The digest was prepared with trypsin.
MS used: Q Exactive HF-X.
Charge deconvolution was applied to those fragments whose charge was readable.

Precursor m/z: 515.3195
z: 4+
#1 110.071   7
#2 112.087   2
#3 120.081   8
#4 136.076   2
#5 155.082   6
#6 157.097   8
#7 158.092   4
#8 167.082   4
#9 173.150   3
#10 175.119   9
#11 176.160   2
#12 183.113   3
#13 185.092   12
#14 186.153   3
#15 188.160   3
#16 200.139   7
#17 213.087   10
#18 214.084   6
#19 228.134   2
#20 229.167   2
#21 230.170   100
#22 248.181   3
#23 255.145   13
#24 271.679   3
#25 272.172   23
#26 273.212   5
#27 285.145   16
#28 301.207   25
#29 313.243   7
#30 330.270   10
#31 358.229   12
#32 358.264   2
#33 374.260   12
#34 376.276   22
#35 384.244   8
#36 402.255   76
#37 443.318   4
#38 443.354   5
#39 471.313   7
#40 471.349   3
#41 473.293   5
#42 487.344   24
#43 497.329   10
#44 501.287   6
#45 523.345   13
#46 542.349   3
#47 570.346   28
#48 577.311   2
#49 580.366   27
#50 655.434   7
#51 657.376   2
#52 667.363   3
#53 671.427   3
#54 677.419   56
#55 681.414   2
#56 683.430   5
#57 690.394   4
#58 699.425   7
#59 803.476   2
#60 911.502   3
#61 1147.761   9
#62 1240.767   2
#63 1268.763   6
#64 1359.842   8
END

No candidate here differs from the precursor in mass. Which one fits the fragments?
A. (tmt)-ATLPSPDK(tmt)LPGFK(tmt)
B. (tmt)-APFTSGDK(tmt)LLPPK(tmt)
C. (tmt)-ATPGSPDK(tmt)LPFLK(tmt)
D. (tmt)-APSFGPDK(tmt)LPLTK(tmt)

Answer: A

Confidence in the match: firm
Ion assignments: 120.081 is F immonium, 155.082 is int PG, 157.097 is int PS-CO, 167.082 is int PS-H2O, 185.092 is int PS, 213.087 is int PD, 230.170 is tag ion, 273.212 is a(1), 301.207 is b(1), 358.264 is y(1)-H2O, 374.260 is a(2), 376.276 is y(1), 384.244 is b(2)-H2O, 402.255 is b(2), 443.354 is int K(tmt)L-CO, 471.349 is int K(tmt)L, 473.293 is int DK(tmt), 487.344 is a(3), 497.329 is b(3)-H2O, 523.345 is y(2), 570.346 is int PDK(tmt), 580.366 is y(3), 657.376 is int SPDK(tmt), 671.427 is a(5), 677.419 is y(4), 681.414 is b(5)-H2O, 683.430 is int PDK(tmt)L, 699.425 is b(5), 911.502 is b(7), 1147.761 is y(6), 1240.767 is a(8), 1268.763 is b(8), 1359.842 is y(8)